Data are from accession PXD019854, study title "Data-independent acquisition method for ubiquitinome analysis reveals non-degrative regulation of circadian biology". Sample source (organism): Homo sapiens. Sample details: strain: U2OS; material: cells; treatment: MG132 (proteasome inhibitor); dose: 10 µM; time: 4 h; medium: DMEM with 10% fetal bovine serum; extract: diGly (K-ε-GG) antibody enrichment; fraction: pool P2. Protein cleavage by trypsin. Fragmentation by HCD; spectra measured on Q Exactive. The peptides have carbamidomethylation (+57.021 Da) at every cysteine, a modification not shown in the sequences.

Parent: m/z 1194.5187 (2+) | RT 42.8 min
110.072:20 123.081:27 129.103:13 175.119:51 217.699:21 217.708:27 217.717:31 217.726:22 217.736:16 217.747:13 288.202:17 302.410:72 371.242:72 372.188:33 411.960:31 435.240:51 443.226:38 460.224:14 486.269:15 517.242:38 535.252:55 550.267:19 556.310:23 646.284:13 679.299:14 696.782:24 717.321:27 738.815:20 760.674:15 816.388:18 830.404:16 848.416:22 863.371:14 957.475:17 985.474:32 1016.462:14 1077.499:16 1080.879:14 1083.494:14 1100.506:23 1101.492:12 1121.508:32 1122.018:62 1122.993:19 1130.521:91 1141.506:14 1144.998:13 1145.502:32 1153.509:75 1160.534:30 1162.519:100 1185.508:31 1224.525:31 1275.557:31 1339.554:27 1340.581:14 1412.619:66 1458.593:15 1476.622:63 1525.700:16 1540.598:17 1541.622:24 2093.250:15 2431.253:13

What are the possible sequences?
EYK(+114.04)EAIHDM(+15.99)NFSNEDM(+15.99)IR - 99%

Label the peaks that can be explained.
1162.519 prec-CH4SO(2+), 371.242 y3-CH4SO, 1476.622 y12-CH4SO, 535.252 b3, 175.119 y1, 435.240 y3, 517.242 b3-H2O, 443.226 internal-K(+114.04)EA, 985.474 b7, 1185.508 prec-H2O(2+), 1339.554 y11-CH4SO, 717.321 b5-H2O, 1100.506 b8, 556.310 internal-K(+114.04)EAI, 848.416 b6, 110.072 imm. H, 550.267 y4, 816.388 y7-CH4SO, 1540.598 y12, 957.475 a7, 288.202 y2, 1077.499 y9-CH4SO, 830.404 b6-H2O, 486.269 y4-CH4SO, 1141.506 y9, 863.371 y7-NH3, 646.284 b4-H2O

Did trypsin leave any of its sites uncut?
No site was missed.

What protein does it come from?
Transcription elongation factor A protein-like 4 (TCEAL4, Q96EI5), residues 140 to 157.

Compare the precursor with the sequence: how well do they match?
The error is +2.9 ppm relative to the theoretical m/z of 1194.5152.